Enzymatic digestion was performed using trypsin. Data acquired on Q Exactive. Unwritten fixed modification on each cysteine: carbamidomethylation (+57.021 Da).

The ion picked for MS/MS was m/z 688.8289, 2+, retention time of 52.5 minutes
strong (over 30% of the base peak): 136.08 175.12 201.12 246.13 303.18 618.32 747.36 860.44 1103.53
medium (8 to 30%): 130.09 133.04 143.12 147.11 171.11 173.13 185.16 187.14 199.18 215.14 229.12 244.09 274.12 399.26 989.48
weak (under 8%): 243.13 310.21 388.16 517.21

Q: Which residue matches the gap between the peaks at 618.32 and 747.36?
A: Delta = 129.04; match: glutamate (E) (residue mass 129.04).

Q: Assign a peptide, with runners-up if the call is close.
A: {"CINELESIDAGR": "confident, 99%"}

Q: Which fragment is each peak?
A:
175.12 y1
303.18 y3
618.32 y6
747.36 y7
860.44 y8
989.48 y9
1103.53 y10
274.12 b2
388.16 b3
517.21 b4
133.04 a1
246.13 a2
173.13 internal SI-CO
201.12 internal SI
215.14 internal EL-CO
229.12 internal ID
243.13 internal EL
244.09 internal NE